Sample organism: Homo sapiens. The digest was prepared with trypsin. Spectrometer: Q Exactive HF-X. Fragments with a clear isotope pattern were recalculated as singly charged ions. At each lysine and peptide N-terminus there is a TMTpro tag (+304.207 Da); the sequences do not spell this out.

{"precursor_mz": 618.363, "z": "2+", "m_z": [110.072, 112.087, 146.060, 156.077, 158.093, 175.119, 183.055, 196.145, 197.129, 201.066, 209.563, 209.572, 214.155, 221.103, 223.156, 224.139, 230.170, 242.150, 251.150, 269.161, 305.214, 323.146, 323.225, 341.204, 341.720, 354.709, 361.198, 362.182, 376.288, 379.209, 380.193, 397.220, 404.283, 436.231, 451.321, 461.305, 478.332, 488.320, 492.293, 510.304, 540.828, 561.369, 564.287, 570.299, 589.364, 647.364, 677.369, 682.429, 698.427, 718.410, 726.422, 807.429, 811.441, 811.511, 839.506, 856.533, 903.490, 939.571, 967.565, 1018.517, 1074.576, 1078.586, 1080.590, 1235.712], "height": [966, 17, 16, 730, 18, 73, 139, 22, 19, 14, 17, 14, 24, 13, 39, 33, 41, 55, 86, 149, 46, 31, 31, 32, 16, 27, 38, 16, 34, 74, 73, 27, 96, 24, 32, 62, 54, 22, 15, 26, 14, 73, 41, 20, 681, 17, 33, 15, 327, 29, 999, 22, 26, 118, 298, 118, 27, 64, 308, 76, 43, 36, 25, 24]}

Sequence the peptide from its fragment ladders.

Neutral mass 1234.711 Da (precursor m/z 618.363, 2+).

We read the y series from the C-terminus, starting from water plus a proton (19.018):
y1 156.077: +137.059 = H
y2 269.161: +113.084 = L/I
y3 397.220: +128.059 = Q
y4 510.304: +113.084 = L/I
y5 647.364: +137.060 = H
Difference between MH+ and the last y ion: 588.35 = a gap (could be Q + R, after taking off the terminal +304.21, in either order)

b ions: N-terminus first, starting mass one proton (1.007):
b1 404.283: +403.276 = V with the terminal +304.21
b2 461.305: +57.022 = G
b3 589.364: +128.059 = Q
b4 726.422: +137.058 = H
b5 839.506: +113.084 = L/I
b6 967.565: +128.059 = Q
Step from the last b ion to MH+ less water: 250.14 = a gap (could be H + L/I, in either order)

The matching peptide is VGQHLQLH; 1234.711 Da is its calculated mass. Telling L from I takes more than these masses.

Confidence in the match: 0.99
Annotation: 110.07 Imm-H | 156.08 y_1 | 214.16 LQ-CO internal | 242.15 LQ internal | 251.15 y_2-H2O | 269.16 y_2 | 305.21 tag ion | 323.15 GQH internal | 354.71 b_4-H2O 2+ | 376.29 a_1 | 379.21 y_3-H2O | 380.19 y_3-NH3 | 397.22 y_3 | 404.28 b_1 | 436.23 GQHL internal | 461.31 b_2 | 492.29 y_4-H2O | 510.30 y_4 | 540.83 b_7 2+ | 561.37 a_3 | 589.36 b_3 | 647.36 y_5 | 698.43 a_4 | 726.42 b_4 | 811.51 a_5 | 839.51 b_5 | 939.57 a_6 | 967.57 b_6 | 1235.71 precursor